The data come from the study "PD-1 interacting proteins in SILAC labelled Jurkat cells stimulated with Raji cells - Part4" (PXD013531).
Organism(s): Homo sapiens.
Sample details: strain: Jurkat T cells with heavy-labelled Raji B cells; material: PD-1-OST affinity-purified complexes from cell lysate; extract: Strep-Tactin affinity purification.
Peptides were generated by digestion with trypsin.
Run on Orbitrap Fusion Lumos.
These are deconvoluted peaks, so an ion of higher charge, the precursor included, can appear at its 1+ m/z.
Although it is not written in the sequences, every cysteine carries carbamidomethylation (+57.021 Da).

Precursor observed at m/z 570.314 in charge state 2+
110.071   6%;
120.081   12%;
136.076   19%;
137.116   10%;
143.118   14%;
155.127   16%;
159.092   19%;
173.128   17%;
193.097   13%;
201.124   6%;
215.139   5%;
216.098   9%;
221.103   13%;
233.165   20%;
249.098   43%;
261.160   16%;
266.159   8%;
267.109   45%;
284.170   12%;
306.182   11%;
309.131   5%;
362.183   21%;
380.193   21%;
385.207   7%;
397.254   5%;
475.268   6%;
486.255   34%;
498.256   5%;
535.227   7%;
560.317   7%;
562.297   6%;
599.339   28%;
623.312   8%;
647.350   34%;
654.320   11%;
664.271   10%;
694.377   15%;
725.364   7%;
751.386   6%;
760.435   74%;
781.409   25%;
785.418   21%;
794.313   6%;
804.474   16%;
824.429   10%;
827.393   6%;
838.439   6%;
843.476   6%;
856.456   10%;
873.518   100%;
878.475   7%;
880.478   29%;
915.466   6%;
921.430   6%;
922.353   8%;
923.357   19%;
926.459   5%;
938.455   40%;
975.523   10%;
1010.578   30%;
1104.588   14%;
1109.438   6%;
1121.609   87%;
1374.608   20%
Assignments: 155.127 [y1]; 284.170 [y2]; 397.254 [y3]; 560.317 [y4]; 647.350 [y5]; 760.435 [y6]; 873.518 [y7]; 1010.578 [y8]; 267.109 [b2]; 380.193 [b3]; 856.456 [b7]; 137.116 [y1-H2O]; 266.159 [y2-H2O]; 249.098 [b2-H2O]; 362.183 [b3-H2O]; 475.268 [b4-H2O]; 562.297 [b5-H2O]; 725.364 [b6-H2O]; 838.439 [b7-H2O]; 173.128 [internal LS-CO]; 201.124 [internal LS]; 110.071 [Imm-H]; 136.076 [Imm-Y]
Possible sequences:
1. EHLLSYLEK[Label:13C(6)15N(2)] (99%)
PTMs: a heavy SILAC label on K9 | Chemical formula: C46[13C]6H82N10[15N]2O16 | Explained intensity: 45% | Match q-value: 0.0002 | Source protein: Tropomodulin-3 (TMOD3, Q9NYL9) | Protein's organism: Homo sapiens | Measured neutral mass: 1138.613 Da